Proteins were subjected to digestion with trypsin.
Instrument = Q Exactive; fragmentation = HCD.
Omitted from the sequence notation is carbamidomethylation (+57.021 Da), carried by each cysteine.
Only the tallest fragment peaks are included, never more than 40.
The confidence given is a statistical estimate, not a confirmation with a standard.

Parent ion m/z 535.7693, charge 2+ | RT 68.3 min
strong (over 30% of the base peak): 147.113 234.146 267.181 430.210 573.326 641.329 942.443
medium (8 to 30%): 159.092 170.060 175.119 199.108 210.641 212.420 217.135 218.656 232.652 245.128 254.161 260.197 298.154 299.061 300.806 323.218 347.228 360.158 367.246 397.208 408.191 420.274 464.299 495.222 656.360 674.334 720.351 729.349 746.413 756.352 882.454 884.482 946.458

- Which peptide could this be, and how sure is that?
  1. KWDPFYSK 99%

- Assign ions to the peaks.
  147.113,y1
159.092,immonium W
234.146,y2
298.154,b2-NH3
360.158,DPF internal
397.208,y3
408.191,PFY internal
430.210,b3
495.222,PFYS internal
641.329,y5
674.334,b5
756.352,y6
942.443,y7
Probably co-isolated: LPRPPPPEM[Oxidation]PESLK [z=3] - y2 260.197, y3 347.228, b3 367.246, b4 464.299, y5 573.326, y8 946.458